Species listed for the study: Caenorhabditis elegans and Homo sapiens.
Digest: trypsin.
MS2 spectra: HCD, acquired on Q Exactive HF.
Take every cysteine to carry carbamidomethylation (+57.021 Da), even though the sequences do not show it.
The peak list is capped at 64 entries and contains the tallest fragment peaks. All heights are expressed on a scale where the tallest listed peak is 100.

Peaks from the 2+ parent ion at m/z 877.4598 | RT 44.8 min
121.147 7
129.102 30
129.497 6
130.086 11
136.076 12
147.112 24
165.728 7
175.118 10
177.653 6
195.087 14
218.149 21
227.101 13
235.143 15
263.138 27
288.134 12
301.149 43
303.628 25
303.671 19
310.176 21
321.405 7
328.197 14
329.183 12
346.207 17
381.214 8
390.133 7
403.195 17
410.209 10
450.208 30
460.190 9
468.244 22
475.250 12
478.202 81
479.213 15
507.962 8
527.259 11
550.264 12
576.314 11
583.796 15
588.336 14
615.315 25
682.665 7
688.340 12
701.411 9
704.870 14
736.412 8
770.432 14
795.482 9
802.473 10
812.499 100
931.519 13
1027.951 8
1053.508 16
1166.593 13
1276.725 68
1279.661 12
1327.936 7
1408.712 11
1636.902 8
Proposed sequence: GPEGHPLHEVLLEQAK
Conf.: 0.99
Not ruled out: nothing close
Formula: C78H124N22O24; Mass error: -6.2 ppm; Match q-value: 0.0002; From protein: Complex I intermediate-associated protein 30, mitochondrial (NDUFAF1, Q9Y375); Protein positions: 107-122; Protein's organism: Homo sapiens; Observed mass: 1752.905 Da
Peak assignments: 147.112 = y1 | 218.149 = y2 | 346.207 = y3 | 475.250 = y4 | 588.336 = y5 | 701.411 = y6 | 1276.725 = y11 | 478.202 = b5 | 688.340 = b7 | 1053.508 = b10 | 527.259 = b10^2 | 1166.593 = b11 | 583.796 = b11^2 | 1279.661 = b12 | 1408.712 = b13 | 704.870 = b13^2 | 129.102 = y1-H2O | 130.086 = y1-NH3 | 328.197 = y3-H2O | 329.183 = y3-NH3 | 460.190 = b5-H2O | 450.208 = a5 | 576.314 = PLHEV internal